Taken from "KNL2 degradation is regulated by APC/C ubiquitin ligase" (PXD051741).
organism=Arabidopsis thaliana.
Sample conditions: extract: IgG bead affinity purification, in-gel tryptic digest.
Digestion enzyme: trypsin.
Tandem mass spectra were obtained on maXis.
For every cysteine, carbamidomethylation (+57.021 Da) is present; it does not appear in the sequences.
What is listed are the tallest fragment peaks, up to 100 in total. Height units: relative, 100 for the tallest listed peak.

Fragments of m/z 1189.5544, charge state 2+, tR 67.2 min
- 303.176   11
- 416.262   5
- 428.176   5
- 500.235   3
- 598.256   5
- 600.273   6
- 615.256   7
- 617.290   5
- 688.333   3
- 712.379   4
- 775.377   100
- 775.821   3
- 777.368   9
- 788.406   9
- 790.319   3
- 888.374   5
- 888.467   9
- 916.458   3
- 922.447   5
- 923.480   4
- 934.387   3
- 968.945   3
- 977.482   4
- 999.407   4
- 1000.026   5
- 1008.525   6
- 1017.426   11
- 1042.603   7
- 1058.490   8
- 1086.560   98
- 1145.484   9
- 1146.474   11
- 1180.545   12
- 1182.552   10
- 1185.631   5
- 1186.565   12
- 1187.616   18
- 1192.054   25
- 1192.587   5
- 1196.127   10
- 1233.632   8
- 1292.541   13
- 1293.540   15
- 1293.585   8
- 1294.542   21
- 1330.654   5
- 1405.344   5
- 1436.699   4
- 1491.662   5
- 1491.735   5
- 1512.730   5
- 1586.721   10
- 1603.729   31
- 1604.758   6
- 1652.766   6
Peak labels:
* 303.176 = y2
* 416.262 = y3
* 500.235 = b5
* 615.256 = b6
* 775.377 = y6
* 888.374 = b8
* 888.467 = y7
* 999.407 = b9-H2O
* 1017.426 = b9
* 1086.560 = y9
* 1145.484 = b10
* 1180.545 = prec-H2O^2+
* 1233.632 = y10
* 1292.541 = b11
* 1293.540 = b11 13C
* 1294.542 = b11 13C2
* 1586.721 = b14-NH3
* 1603.729 = b14
Match: DVIDGDLCEQFPTLPM[Oxidation]DLQR
Match confidence: very strong
Runners-up: nothing close
Modifications: oxidation on M16 | Chemical formula: C101H160N26O36S2 | Theoretical neutral mass: 2377.0930 Da | Mass error: +0.5 ppm | Backbone bonds with an ion: 10 of 19 | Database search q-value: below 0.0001 | Neutral mass: 2377.094 Da | Residues whose order the peaks leave open: D1-G5, L7-C8, P12-T13, P15-D17, Q19-R20